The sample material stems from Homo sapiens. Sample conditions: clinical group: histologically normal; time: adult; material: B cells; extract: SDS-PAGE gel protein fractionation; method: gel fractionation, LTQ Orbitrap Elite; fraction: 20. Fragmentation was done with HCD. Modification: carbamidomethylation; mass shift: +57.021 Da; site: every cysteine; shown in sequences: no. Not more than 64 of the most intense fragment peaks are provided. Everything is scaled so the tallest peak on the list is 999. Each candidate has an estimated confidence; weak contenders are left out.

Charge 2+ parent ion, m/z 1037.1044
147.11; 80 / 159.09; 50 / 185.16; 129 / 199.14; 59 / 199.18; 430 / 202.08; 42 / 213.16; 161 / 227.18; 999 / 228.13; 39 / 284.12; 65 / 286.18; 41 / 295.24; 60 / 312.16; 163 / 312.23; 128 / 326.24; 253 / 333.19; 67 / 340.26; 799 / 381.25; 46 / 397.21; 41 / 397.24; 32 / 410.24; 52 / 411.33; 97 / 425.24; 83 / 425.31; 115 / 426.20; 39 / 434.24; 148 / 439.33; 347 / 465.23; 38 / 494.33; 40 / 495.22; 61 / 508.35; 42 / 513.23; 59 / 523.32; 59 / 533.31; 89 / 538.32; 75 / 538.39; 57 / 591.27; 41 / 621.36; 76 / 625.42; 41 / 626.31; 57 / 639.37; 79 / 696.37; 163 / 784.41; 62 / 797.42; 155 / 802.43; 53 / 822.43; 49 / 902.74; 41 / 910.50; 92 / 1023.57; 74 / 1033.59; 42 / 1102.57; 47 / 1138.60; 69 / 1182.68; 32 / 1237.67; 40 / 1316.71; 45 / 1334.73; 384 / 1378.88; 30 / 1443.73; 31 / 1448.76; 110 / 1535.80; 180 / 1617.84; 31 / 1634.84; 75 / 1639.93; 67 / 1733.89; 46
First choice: IIIVVSNPVDILTYVTWK (99%)
PTMs: none; Formula: C100H161N21O26; Mass error: +1.0 ppm; Backbone bonds with an ion: 13 of 17; Precursor neutral mass: 2072.194 Da; Order not fixed by the main ion series: P8-I11
Matched peaks:
* 147.11 = y1
* 333.19 = y2
* 434.24 = y3
* 533.31 = y4
* 696.37 = y5
* 797.42 = y6
* 910.50 = y7
* 1334.73 = y11
* 1448.76 = y12
* 1535.80 = y13
* 227.18 = b2
* 340.26 = b3
* 439.33 = b4
* 538.39 = b5
* 625.42 = b6
* 1617.84 = y14-NH3
* 1033.59 = b10-NH3
* 199.18 = a2
* 411.33 = a4
* 185.16 = int(IV-CO)
* 199.14 = int(VV)
* 202.08 = int(SN)
* 213.16 = int(IV)
* 286.18 = int(VVS)
* 312.16 = int(PVD)
* 312.23 = int(IVV)
* 326.24 = int(IIV)
* 425.24 = int(PVDI)
* 425.31 = int(IIVV)
* 426.20 = int(NPVD)
* 465.23 = int(TYVT)
* 538.32 = int(PVDIL)
* 639.37 = int(PVDILT)
* 159.09 = W immonium